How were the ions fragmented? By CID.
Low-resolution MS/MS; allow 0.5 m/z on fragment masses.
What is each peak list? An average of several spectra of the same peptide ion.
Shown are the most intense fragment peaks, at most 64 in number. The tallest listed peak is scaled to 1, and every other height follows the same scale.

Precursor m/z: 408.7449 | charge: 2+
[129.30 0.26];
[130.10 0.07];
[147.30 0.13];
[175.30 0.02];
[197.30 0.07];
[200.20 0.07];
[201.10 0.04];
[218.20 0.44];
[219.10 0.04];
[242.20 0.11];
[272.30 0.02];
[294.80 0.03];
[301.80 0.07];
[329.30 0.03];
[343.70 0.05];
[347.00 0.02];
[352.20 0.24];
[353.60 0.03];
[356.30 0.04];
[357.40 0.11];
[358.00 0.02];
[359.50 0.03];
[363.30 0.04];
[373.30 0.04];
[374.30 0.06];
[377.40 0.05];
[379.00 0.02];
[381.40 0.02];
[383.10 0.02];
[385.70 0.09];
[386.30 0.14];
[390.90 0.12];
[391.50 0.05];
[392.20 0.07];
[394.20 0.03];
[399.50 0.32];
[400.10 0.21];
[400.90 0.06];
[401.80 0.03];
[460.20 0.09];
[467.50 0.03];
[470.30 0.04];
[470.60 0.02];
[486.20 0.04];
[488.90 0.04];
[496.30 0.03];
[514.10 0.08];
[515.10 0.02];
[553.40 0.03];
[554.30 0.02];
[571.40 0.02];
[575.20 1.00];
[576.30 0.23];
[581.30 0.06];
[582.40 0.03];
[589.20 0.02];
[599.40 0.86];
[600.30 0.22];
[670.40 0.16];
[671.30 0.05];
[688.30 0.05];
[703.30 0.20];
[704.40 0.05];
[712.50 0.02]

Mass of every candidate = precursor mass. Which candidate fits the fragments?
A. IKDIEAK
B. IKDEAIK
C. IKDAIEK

The answer is A. b and y ions that find a matching peak: 12 for A, 9 for B and 8 for C.

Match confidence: firm, 99%
Ion assignments:
mz,ion
147.30,y1
200.20,y2-18
218.20,y2
242.20,b2
352.20,y6^2+
357.40,b3
399.50,prec-18^2+
460.20,y4
470.30,b4
575.20,y5
576.30,y5 13C
581.30,b5-18
599.40,b5
600.30,b5 13C
670.40,b6
671.30,b6 13C
703.30,y6
704.40,y6 13C